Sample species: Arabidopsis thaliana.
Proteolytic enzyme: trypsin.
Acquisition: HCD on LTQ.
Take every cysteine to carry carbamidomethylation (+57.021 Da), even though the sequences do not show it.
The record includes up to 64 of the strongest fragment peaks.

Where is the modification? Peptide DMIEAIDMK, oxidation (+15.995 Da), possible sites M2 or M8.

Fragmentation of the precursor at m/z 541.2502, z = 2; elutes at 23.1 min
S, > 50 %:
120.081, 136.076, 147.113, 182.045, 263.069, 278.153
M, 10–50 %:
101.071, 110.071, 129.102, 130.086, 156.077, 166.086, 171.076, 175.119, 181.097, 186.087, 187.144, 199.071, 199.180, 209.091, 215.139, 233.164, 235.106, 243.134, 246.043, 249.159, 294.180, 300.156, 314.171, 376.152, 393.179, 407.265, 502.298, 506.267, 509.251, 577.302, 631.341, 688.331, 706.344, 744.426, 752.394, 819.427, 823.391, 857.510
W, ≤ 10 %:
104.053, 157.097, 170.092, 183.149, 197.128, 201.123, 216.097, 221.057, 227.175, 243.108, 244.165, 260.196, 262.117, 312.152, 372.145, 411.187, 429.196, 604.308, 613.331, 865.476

The signal assigned to b(2) at 263.069, y(2) at 278.153 and y(7) at 819.427 is compatible with M2 and not with M8. DM[Oxidation]IEAIDMK, modified at M2.

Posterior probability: 99%
Identified fragments: imm M = 104.053, y(1)-H2O = 129.102, y(1)-NH3 = 130.086, y(1) = 147.113, b(2)-CH4SO = 199.071, b(2) = 263.069, y(2) = 278.153, int. AID = 300.156, int. IEA = 314.171, b(3) = 376.152, y(3) = 393.179, int. EAID = 429.196, y(4) = 506.267, precursor-CH4SO^2 = 509.251, y(5) = 577.302, y(6)-H2O = 688.331, y(6) = 706.344, y(7) = 819.427